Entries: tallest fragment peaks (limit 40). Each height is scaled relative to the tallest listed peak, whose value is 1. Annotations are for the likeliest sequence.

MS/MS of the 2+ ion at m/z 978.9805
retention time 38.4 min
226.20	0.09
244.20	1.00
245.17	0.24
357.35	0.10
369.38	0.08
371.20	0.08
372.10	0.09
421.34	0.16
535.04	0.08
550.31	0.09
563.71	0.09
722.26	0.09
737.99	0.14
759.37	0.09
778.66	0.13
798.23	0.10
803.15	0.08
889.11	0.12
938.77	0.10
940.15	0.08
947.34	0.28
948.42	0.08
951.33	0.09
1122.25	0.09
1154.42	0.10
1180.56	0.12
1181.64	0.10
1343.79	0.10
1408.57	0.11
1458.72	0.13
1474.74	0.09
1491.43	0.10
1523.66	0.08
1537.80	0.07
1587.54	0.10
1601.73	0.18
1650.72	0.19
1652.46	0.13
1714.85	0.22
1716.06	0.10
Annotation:
244.20: y2
357.35: y3
1154.42: y9
371.20: b3
1180.56: b10
1343.79: b11
226.20: y2-H2O
759.37: y6-H2O
1181.64: b10 iso1
Best hit: KLEEGM(ox)VFTEYEQIPK
Probability correct: 90%
Modified residues: oxidation on M6
Formula: C88H137N19O29S
Precursor mass error: -4.4 ppm
Bonds covered: 6 of 15
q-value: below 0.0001
Protein: Tyrosine-protein phosphatase non-receptor type 14 (PTPN14, Q15678)
Residues: 903-918
Species: Homo sapiens
Precursor neutral mass: 1955.946 Da
Residues whose order the peaks leave open: K1-E3, E4-V7, F8-E10, E12-Q13, P15-K16

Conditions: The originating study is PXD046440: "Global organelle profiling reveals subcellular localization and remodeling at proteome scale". The study's record names Homo sapiens and Human coronavirus OC43. Sample details: strain: HEK293; material: cells. The proteins underwent trypsin digestion. Precursors were fragmented using HCD; instrument: Orbitrap Fusion Lumos. Fragment tolerance: 0.5 m/z.